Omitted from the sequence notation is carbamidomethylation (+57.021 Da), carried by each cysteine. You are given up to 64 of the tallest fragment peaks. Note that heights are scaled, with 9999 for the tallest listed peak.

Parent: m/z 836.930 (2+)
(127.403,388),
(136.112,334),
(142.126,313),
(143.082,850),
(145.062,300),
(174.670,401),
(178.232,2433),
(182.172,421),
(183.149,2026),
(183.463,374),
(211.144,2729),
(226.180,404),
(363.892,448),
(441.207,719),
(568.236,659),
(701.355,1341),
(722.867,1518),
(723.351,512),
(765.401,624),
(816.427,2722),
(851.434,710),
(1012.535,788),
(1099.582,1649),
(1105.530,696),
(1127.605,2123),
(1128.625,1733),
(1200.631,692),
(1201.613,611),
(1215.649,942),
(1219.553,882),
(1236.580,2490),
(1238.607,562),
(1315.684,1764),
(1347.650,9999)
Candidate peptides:
1. AASGATSPTIPENKPLP + a sodium ion in place of a proton (+21.982 Da) (site open) (prob. 90%)
Protein: Tumor protein D54 isoform X1 (LOC113501754, A0A7E5WF38) | Position in protein: 316-332 | Taxon: Trichoplusia ni | Neutral mass: 1671.845 Da
Labelled peaks: [(143.082, "b2"), (145.062, "internal SG"), (211.144, "y2-H2O"), (441.207, "b6-H2O"), (701.355, "y6-H2O"), (722.867, "b15(2+)"), (816.427, "y7"), (1012.535, "y9-H2O"), (1105.530, "b12"), (1127.605, "y10"), (1219.553, "b13"), (1315.684, "y12"), (1347.650, "b14")]

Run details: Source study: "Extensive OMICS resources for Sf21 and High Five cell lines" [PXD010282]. Species listed for the study: Spodoptera frugiperda and Trichoplusia ni. The sample: strain: High Five; material: cells; extract: tryptic peptides, high pH reversed-phase prefractionated; method: MaxQuant Andromeda peak list, HCD FTMS. Proteins were digested with trypsin. Fragment m/z values are singly charged equivalents where a charge could be assigned, and as recorded otherwise.